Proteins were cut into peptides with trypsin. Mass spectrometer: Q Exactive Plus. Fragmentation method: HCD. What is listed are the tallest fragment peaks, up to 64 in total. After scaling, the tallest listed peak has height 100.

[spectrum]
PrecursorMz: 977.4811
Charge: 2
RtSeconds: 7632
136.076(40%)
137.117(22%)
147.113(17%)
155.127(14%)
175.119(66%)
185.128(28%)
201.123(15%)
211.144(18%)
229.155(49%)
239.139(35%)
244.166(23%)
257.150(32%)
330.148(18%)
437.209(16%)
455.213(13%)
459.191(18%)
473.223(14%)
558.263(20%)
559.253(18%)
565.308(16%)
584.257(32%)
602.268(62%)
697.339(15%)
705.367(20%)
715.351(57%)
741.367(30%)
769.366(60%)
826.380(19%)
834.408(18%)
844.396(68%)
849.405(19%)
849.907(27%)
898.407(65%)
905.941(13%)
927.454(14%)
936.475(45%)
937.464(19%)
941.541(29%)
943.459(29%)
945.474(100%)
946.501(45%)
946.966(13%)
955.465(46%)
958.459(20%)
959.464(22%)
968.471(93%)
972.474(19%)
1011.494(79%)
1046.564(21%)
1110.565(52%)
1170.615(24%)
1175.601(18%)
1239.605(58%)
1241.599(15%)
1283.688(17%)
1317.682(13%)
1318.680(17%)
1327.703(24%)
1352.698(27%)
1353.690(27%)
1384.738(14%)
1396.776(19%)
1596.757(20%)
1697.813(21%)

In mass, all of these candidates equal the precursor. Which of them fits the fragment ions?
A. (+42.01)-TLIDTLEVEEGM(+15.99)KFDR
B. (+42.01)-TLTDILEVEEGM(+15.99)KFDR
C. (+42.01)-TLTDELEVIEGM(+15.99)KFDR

Final answer: C, (+42.01)-TLTDELEVIEGM(+15.99)KFDR. The b and y ion matches total 9 for A, 12 for B and 20 for C.

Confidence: 85%
Interpreted peaks:
945.474,precursor-CH4SO++
968.471,precursor-H2O++
1011.494,y8
844.396,b7
175.119,y1
898.407,y7
602.268,b5
769.366,y6
1239.605,y10
715.351,b6
1110.565,y9
229.155,a2
239.139,b2-H2O
257.150,b2
584.257,b5-H2O
741.367,y12++
943.459,b8
1353.690,y11 iso1
849.907,y14++ iso1
1352.698,y11
1046.564,y9-CH4SO
1697.813,y14
705.367,y6-CH4SO
1596.757,y13
826.380,b7-H2O
849.405,y14++
1175.601,y10-CH4SO
834.408,y7-CH4SO
437.209,y3
565.308,y4
697.339,b6-H2O
473.223,b4
905.941,y15++
455.213,b4-H2O